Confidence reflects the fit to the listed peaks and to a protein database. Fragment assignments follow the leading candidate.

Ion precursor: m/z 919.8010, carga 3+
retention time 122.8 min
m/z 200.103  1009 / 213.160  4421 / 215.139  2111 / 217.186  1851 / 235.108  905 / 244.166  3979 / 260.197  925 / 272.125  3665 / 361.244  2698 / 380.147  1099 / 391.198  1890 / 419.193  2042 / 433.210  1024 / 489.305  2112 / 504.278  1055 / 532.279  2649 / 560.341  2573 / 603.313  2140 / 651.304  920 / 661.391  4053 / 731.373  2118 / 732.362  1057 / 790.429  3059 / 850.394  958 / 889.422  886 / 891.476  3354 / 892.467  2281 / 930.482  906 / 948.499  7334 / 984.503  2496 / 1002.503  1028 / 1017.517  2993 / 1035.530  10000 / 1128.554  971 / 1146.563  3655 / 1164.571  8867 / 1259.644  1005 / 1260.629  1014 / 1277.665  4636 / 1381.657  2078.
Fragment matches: y10 (1035.530), y11 (1164.571), y9 (948.499), y12 (1277.665), internal-VI (213.160), y6 (661.391), b3 (272.125), y11-H2O (1146.563), y8 (891.476), y7 (790.429), y10-H2O (1017.517), y3 (361.244), b5 (532.279), y5 (560.341), b10-H2O (984.503), b6 (603.313), b7 (731.373), y4 (489.305), internal-TL (215.139), b13 (1381.657), b4 (419.193), a4 (391.198), internal-YTD (380.147), a5 (504.278), y12-NH3 (1260.629), internal-AQ (200.103), y12-H2O (1259.644), y2 (260.197), y9-H2O (930.482)
Peptide matches:
* GVDFLAQGTLYTDVIESGTETAQTIK, probability 99%
PTMs: none
Chemical formula: C121H193N29O44
Error: +2.0 ppm
Matched intensity: 85%
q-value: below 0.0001
Source protein: GMP synthase [glutamine-hydrolyzing] (guaA, Q8DU81)
Residues: 323-348
Protein's organism: Streptococcus mutans
Neutral mass: 2756.381 Da

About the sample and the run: Organism(s): Streptococcus mutans serotype C. The sample: material: cytoplasmic membrane; medium: Terleckyj defined medium; genotype: sfp deletion. The digest was prepared with trypsin. Acquisition instrument: Q Exactive HF.